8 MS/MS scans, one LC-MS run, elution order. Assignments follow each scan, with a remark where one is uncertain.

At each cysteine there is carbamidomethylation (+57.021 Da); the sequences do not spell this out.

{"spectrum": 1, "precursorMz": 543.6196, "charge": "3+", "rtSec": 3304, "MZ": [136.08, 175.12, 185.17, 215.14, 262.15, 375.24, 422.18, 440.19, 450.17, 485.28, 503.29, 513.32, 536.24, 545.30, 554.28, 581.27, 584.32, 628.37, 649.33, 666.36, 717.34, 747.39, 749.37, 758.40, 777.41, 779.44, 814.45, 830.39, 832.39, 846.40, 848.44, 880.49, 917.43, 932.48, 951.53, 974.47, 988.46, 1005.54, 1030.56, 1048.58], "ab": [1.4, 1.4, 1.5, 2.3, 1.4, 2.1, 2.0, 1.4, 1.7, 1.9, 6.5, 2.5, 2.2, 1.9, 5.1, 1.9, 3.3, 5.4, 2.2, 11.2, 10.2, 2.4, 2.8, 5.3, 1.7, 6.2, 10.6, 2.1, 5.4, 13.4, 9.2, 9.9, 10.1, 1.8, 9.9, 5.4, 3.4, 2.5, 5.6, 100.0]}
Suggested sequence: LENSHPATLYQTVR
Match confidence: near certain
Competing matches: none found
Molecular formula: C71H113N21O23
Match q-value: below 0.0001
Residues the ladder does not order: L1-H5, T12-V13
Peak identities: 136.08 Imm-Y, 175.12 y(1), 215.14 a(2), 375.24 y(3), 485.28 y(4)-H2O, 503.29 y(4), 581.27 b(5), 584.32 y(10)-H2O++, 649.33 y(5)-NH3, 666.36 y(5), 749.37 b(7), 779.44 y(6), 832.39 b(8)-H2O, 880.49 y(7), 951.53 y(8), 1030.56 y(9)-H2O, 1048.58 y(9)
Another precursor seems to contribute: IVLDSDAAEYGGHQR, 3+, precursor 544.27. Ions: 554.28 y(5), 717.34 y(6), 917.43 y(8), 988.46 y(9)

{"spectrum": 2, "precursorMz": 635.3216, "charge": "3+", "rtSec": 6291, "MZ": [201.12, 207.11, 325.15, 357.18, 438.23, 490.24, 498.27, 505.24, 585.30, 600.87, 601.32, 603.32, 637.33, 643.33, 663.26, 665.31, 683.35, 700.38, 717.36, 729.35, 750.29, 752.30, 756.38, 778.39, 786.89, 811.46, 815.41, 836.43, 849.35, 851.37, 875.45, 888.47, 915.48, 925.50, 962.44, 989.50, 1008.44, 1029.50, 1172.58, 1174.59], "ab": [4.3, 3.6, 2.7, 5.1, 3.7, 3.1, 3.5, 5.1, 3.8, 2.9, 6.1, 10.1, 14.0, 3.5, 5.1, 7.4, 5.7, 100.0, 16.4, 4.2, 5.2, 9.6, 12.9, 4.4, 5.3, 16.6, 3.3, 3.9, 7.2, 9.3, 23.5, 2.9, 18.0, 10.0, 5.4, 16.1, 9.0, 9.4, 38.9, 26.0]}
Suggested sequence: KTMEINPTNPIM[Oxidation]EELK
Match confidence: very likely
Competing matches: none found
Molecular formula: C81H138N20O28S2
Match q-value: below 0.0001
Source protein: Heat shock protein 90 (BN1205_082150, A0A0F7V6Y1)
Residues: 609-624
Residues the ladder does not order: K1-E4, P7-T8, M12-K16
Peak identities: 357.18 int. EIN, 438.23 y(7)++, 490.24 b(4), 585.30 b(5)-H2O, 601.32 y(5)-CH4SO, 603.32 b(5), 665.31 y(5), 717.36 b(6), 729.35 int. PIM[Oxidation]EEL, 778.39 y(6), 811.46 y(7)-CH4SO, 875.45 y(7), 915.48 b(8), 925.50 y(8)-CH4SO, 989.50 y(8), 1029.50 b(9)
Another precursor seems to contribute: FSPSANKPLIVSCGWDK, 3+, precursor 635.99. Ions: 505.24 y(4), 752.30 y(6), 851.37 y(7), 1174.59 y(10)

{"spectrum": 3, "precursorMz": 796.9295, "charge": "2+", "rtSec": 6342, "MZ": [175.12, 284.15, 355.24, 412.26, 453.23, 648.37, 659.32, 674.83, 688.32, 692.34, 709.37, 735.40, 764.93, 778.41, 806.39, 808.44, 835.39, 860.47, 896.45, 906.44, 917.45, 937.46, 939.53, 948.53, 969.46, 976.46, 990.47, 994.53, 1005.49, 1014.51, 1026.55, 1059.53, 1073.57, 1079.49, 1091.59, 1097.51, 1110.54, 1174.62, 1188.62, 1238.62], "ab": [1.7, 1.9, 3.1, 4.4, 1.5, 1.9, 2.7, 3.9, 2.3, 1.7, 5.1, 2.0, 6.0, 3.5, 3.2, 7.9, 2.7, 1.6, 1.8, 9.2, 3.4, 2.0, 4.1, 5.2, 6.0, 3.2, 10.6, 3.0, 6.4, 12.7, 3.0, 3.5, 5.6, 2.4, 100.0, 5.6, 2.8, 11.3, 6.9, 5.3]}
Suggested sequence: LLQM[Oxidation]PSVVNYSGLR
Match confidence: very likely
Competing matches: none found
Molecular formula: C70H117N19O21S
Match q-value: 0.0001
Source protein: Inverted formin-2 (INF2, Q27J81)
Residues: 41-54
Residues the ladder does not order: L1-Q3, S6-V7, N9-L13
Peak identities: 175.12 y(1), 355.24 b(3), 674.83 y(12)-H2O++, 692.34 y(6)-NH3, 709.37 y(6), 764.93 prec-CH4SO++, 808.44 y(7), 994.53 y(9), 1073.57 y(10)-H2O, 1091.59 y(10), 1174.62 y(11)-CH4SO, 1238.62 y(11)

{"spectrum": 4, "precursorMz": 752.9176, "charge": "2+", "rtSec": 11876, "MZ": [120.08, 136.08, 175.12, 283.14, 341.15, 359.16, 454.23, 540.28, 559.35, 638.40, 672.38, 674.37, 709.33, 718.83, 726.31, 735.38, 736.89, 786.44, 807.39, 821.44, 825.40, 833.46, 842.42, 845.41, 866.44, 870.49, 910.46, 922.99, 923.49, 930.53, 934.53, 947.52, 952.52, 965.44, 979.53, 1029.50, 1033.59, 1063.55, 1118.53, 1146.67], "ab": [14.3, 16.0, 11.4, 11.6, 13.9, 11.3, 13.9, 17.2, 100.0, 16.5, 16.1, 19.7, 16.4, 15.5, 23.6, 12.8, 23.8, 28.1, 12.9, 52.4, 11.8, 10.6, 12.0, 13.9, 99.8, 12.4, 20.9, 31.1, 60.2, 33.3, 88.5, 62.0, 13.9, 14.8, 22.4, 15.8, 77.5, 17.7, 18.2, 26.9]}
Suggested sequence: ETGAIVLFDPTTLK
Match confidence: very likely
Competing matches: none found
Molecular formula: C69H113N15O22
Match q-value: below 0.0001
Residues the ladder does not order: E1-A4, P10-K14
Peak identities: 120.08 Imm-F, 341.15 b(4)-H2O, 359.16 b(4), 454.23 b(5)-H2O, 559.35 y(5), 674.37 y(6), 821.44 y(7), 934.53 y(8), 1033.59 y(9), 1146.67 y(10)

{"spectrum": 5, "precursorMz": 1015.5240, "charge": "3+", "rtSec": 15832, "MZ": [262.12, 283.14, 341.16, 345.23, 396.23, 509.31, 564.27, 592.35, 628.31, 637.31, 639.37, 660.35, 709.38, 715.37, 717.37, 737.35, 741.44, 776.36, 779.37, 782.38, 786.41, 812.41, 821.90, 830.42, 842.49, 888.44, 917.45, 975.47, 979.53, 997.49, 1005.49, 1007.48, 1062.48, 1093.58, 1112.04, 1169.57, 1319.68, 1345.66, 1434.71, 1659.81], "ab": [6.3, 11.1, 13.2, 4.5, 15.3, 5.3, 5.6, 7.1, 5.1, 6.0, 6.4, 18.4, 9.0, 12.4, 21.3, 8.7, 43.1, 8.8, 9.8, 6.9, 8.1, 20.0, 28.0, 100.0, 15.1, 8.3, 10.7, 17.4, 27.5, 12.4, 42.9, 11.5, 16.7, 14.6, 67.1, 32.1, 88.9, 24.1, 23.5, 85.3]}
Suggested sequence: ALEPGQLITIAYDPENPENHTPWIAVR
Match confidence: very likely
Competing matches: none found
Molecular formula: C138H210N36O42
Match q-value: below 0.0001
Source protein: Putative transmembrane protein (BN1205_091980, B6KF69)
Residues: 523-549
Residues the ladder does not order: A1-L7, T9-D13, P14-E15, P17-E18, P22-I24, A25-R27
Peak identities: 283.14 int. PGQ, 345.23 y(3), 396.23 int. PGQL, 509.31 int. PGQLI, 660.35 y(11)++, 709.38 b(7), 717.37 y(12)++, 741.44 y(6), 821.90 y(14)-NH3++, 830.42 y(14)++, 842.49 y(7), 979.53 y(8), 1093.58 y(9), 1112.04 y(19)++, 1319.68 y(11), 1659.81 y(14)

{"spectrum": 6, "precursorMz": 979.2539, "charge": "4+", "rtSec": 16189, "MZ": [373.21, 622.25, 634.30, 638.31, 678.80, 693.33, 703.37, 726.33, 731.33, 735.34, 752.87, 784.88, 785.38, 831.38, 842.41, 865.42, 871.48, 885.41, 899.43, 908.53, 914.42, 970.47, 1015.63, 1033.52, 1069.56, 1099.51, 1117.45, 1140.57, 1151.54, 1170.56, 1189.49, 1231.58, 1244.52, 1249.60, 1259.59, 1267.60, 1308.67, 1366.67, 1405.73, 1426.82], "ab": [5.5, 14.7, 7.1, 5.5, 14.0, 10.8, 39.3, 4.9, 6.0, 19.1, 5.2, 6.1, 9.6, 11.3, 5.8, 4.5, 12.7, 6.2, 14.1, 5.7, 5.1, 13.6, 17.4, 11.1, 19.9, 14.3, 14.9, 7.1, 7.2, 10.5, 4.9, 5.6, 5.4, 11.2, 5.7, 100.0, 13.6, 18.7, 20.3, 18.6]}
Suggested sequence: GTMAHSFVTSFSSFDQLKPELVVPPAAPTDAALQPEK
Match confidence: toss-up
Competing matches: none found
Peak identities: 373.21 y(3), 703.37 y(14)++, 735.34 b(14)-H2O++, 831.38 b(8), 914.42 b(9)-H2O, 1069.56 y(10), 1099.51 b(20)++, 1140.57 y(11), 1308.67 y(13), 1405.73 y(14)

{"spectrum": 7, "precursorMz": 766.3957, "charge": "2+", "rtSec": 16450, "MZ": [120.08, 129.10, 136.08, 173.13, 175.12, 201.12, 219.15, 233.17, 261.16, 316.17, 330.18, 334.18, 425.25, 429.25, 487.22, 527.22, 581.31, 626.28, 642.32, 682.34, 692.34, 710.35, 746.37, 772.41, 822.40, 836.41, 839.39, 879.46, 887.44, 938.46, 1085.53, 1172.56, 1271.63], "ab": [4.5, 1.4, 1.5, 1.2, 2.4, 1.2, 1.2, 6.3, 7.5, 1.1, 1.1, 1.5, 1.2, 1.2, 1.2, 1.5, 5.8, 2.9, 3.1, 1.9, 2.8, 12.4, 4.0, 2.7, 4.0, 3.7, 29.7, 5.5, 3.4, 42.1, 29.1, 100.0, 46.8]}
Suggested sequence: LFVSFVEEFTTGR
Match confidence: near certain
Competing matches: none found
Molecular formula: C72H106N16O21
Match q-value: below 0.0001
Source protein: FF domain protein (BN1205_101280, A0A125YYA9)
Residues: 683-695
Residues the ladder does not order: L1-F2, F9-G12
Peak identities: 120.08 Imm-F, 175.12 y(1), 233.17 a(2), 261.16 b(2), 316.17 y(3)-NH3, 334.18 int. FVS, 429.25 b(4)-H2O, 581.31 y(5), 692.34 y(6)-H2O, 710.35 y(6), 839.39 y(7), 938.46 y(8), 1085.53 y(9), 1172.56 y(10), 1271.63 y(11)

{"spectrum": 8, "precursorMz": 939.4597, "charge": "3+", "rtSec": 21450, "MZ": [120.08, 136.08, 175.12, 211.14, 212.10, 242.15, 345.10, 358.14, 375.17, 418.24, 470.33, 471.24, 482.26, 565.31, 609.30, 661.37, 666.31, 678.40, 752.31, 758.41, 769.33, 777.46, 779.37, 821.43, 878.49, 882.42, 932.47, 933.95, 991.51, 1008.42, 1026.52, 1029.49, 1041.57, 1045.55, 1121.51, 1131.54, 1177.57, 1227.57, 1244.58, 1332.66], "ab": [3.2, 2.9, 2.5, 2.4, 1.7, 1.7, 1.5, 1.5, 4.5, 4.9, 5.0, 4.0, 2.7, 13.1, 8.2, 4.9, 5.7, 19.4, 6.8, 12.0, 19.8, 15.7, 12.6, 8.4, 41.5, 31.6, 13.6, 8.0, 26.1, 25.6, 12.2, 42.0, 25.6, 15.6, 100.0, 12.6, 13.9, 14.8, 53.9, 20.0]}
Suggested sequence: TFACYHEVLPLLQNTFLCAFSER
Match confidence: very likely
Competing matches: none found
Molecular formula: C128H190N32O36S2
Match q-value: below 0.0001
Source protein: Non-specific serine/threonine protein kinase (BN1205_015350, B9Q562)
Residues: 6843-6865
Residues the ladder does not order: T1-V8, P10-Q13, N14-T15, A19-E22
Peak identities: 120.08 Imm-F, 136.08 Imm-Y, 175.12 y(1), 211.14 int. LP, 242.15 int. LQ, 609.30 y(5), 752.31 y(6)-NH3, 769.33 y(6), 882.42 y(7), 1008.42 b(8), 1029.49 y(8), 1121.51 b(9), 1131.54 b(19)-NH3++, 1244.58 y(10)

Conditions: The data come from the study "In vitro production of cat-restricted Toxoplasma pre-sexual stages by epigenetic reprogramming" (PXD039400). The study covers Homo sapiens and Toxoplasma gondii RH. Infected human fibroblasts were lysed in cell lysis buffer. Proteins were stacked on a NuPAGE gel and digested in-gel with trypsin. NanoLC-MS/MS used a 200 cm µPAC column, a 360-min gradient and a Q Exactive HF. Sample details: strain: RH AP2XII-1 mAID / AP2XI-2 mAID; material: infected human foreskin fibroblast cells; genotype: AP2XII-1 and AP2XI-2 conditional double knockdown (auxin-inducible degron); treatment: indole-3-acetic acid (AP2 depletion); time: 48 h; medium: DMEM with 10% fetal bovine serum. Peptides were generated by digestion with trypsin. Data were collected on Q Exactive HF.